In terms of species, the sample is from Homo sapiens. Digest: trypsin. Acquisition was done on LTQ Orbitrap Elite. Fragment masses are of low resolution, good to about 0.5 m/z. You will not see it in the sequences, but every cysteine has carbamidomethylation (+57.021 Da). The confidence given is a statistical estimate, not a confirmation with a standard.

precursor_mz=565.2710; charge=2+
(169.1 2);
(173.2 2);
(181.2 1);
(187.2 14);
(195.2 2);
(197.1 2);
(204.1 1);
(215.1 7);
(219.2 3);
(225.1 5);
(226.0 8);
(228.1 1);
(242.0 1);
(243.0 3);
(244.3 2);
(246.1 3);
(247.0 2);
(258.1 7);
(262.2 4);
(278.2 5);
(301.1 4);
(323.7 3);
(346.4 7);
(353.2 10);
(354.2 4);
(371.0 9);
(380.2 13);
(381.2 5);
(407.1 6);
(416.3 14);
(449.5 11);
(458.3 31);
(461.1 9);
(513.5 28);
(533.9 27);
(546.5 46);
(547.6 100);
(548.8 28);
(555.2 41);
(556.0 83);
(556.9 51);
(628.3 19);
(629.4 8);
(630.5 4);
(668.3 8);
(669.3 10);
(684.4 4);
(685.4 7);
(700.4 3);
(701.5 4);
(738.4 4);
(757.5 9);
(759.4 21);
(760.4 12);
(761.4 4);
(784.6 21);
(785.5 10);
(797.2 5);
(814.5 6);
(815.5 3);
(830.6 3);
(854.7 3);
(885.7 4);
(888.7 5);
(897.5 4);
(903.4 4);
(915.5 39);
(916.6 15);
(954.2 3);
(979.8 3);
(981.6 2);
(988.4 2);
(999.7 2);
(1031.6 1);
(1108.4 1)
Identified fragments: y3 380.2, y6 669.3, y8 915.5, y8^2 458.3, b2 215.1, b4 461.1, y2-NH3 262.2, y8-H2O 897.5, b2-H2O 197.1, a2 187.2, parent-H2O^2 556.0, y8 isotope 916.6
Peptide: DVMDSTTTQK[Label:2H(4)] - 0.95
Elemental formula: C44H72[2H]4N12O20S | Precursor error: +0.3 ppm | Explained intensity: 27% | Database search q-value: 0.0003 | Measured neutral mass: 1128.527 Da | Order not fixed by the main ion series: D1-V2, M3-D4, S5-T7, T8-K10